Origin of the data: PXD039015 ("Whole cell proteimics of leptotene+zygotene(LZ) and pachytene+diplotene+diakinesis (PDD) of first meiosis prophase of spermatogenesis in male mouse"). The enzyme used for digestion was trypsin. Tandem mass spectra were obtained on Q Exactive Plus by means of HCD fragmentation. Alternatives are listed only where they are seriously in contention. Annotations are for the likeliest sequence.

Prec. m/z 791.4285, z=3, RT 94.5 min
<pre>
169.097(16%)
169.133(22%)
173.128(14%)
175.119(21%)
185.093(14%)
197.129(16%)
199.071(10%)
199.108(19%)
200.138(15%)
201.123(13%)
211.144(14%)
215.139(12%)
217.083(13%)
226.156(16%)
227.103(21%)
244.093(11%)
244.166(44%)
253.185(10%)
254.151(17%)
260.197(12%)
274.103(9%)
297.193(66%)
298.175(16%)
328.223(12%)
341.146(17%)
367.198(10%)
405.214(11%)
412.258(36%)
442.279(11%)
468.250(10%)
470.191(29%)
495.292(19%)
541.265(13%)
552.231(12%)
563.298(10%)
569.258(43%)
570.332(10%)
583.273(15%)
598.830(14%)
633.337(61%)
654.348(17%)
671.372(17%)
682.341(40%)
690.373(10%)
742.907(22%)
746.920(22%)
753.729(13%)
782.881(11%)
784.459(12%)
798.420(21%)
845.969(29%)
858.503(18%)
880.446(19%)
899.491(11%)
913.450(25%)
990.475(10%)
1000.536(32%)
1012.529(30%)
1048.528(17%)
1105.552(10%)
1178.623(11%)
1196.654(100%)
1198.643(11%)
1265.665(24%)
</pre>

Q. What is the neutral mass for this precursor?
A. The calculation (m/z − 1.00728) × 3 returns 2371.264 Da.

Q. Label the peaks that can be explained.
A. 244.166 y(2) +PK; 412.258 y(4) +PA; 570.332 y(6) +SA; 671.372 y(7) +T; 784.459 y(8) +L; 899.491 y(9) +D; 1000.536 y(10) +T; 1196.654 y(12) +PV; 598.830 y(12)²⁺; 746.920 y(15)²⁺ +PAK; 845.969 y(17)²⁺ +PT; 211.144 b(2) +IP; 583.273 b(5) +ENE; 682.341 b(6) +V; 880.446 b(8) +PT; 1048.528 b(10) +PA; 226.156 y(2)-H2O; 297.193 y(3)-H2O; 298.175 y(3)-NH3; 654.348 y(7)-NH3; 1178.623 y(12)-H2O; 341.146 PEN internal; 367.198 PTPA internal; 470.191 PENE internal; 495.292 PTPAK internal; 569.258 PENEV internal

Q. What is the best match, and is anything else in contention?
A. IPENEVPTPAKPVTDLTSAPAPK (confidence 99%)

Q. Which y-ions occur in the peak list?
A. y2, y4, y6, y7, y8, y9, y10, y12, y15 and y17.

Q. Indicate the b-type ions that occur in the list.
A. b2, b5, b6, b8 and b10.

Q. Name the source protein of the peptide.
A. Intersectin-1 (Itsn1, Q9Z0R4), residues 797 to 819.